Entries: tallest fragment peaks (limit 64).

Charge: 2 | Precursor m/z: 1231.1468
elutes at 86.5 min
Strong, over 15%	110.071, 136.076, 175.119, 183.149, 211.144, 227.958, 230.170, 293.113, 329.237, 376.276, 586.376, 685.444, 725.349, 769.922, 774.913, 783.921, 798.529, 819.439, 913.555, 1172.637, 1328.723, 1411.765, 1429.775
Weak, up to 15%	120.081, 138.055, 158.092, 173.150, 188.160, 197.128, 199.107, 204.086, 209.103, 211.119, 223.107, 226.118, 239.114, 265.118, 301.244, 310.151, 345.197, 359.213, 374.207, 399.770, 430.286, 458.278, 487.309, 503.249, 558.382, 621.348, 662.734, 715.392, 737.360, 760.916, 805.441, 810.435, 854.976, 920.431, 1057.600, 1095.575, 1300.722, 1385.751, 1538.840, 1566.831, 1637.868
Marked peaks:
ion	m/z
y2	223.107
y6	725.349
b1	329.237
b2	430.286
b3	487.309
b4	586.376
b5	685.444
b6	798.529
b7	913.555
b9	1057.600
b10	1172.637
b12	1328.723
b13	1429.775
b14	1566.831
b14^2	783.921
b15	1637.868
b15^2	819.439
b13-H2O	1411.765
b14-H2O^2	774.913
b15-H2O^2	810.435
a1	301.244
a4	558.382
a12	1300.722
a14	1538.840
internal-PI-CO	183.149
internal-VP	197.128
internal-HA	209.103
internal-TH-CO	211.119
internal-PI	211.144
internal-TH	239.114
internal-YE-CO	265.118
internal-YE	293.113
internal-THA	310.151
internal-PIY	374.207
internal-PIYE	503.249
H immonium	110.071
F immonium	120.081
Y immonium	136.076
intact tag	230.170
ID: [TMT6plex]-VTGVVLDSGDGVTHAVPIYEGF - 99%
Modified residues: a TMT 6/10/11-plex tag on the N-terminus
Calculated mass: 2460.2739 Da
Mass error: +2.1 ppm
Share of listed intensity explained: 78%
Cleavages seen: 15 of 21
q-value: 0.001
Protein match: Actin-related protein 1 (Arp1, P45889)
Location: 153-174
Termini: one end was not made by the enzyme
Residues whose order the peaks leave open: S8-G9, G11-V12, P17-E20, G21-F22

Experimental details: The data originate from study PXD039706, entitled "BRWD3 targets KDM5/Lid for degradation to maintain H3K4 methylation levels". The sample comes from Drosophila melanogaster. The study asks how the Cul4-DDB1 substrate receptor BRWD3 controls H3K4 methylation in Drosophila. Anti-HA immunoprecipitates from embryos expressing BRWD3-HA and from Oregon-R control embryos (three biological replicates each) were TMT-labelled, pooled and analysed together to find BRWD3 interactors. The sample: material: embryos; time: 18-24 h after egg laying; extract: anti-HA immunoprecipitation; mixed conditions: BRWD3-HA IP and Oregon-R control IP, 3 replicates each. Protease for the digest: trypsin. Run on Orbitrap Fusion, fragmented with HCD.